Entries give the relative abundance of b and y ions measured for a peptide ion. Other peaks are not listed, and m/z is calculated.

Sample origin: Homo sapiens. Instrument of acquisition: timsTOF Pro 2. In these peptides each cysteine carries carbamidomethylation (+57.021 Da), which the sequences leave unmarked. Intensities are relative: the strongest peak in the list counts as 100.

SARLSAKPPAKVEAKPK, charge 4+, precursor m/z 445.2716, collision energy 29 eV
244.166	85	y2
315.178	38	b3
372.261	28	y3
400.255	62	y7++
484.300	41	y9++
490.288	26	b10++
515.294	14	b5
554.335	28	b11++
572.340	14	y5
586.331	100	b6
714.426	82	b7

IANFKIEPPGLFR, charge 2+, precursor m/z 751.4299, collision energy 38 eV
299.171	24	b3
322.187	3	y2
446.240	21	b4
492.293	6	y4
574.335	23	b5
589.346	6	y5
686.398	100	y6
687.419	27	b6
815.441	14	y7
816.461	15	b7
913.514	7	b8
928.525	17	y8
1056.620	24	y9
1203.688	6	y10
1317.731	16	y11
1388.769	5	y12

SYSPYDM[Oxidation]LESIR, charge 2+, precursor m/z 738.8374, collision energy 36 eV
251.103	80	b2
338.135	100	b3
375.235	33	y3
435.187	12	b4
504.278	71	y4
598.251	13	b5
617.362	48	y5
713.278	68	b6
764.397	71	y6
879.424	25	y7
1042.487	56	y8
1139.540	86	y9
1226.572	13	y10

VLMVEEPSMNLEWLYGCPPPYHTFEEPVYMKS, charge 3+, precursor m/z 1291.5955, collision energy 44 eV
344.200	65	b3
443.269	100	b4
572.311	16	b5
701.354	78	b6
724.370	17	y6
911.429	90	y15++
1019.956	79	y17++
1575.208	54	b26++
1586.716	44	y26++

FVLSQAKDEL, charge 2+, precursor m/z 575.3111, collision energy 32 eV
247.144	45	b2
261.145	15	y2
360.228	14	b3
376.171	17	y3
447.260	26	b4
504.266	100	y4
575.304	93	y5
575.319	39	b5
646.356	17	b6
703.362	60	y6
774.451	4	b7
790.394	97	y7
889.478	25	b8
903.478	78	y8
1002.547	12	y9
1018.520	10	b9